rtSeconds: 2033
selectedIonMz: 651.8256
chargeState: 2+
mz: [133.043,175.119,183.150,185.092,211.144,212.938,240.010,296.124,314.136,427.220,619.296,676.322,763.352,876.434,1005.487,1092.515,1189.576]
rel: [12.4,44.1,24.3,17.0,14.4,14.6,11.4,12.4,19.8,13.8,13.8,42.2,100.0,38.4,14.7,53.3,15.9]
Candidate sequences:
1. LPSELSGGMQQR - very strong, 99%
Modifications: none; Precursor error: -2.4 ppm; Backbone bonds with an ion: 8 of 11; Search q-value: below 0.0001; Residues the ladder does not order: G8-Q11
Fragment annotation:
y7: 763.352
y10: 1092.515
y1: 175.119
y6: 676.322
y8: 876.434
a2: 183.150
int(PSE): 314.136
int(PS): 185.092
y11: 1189.576
y9: 1005.487
b2: 211.144
b4: 427.220
y5: 619.296
int(PSE-H2O): 296.124

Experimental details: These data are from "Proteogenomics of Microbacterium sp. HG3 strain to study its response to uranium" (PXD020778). Taxon: Microbacterium sp. Sample details: strain: HG3. The protease used was trypsin. Instrument for these spectra: Q Exactive HF.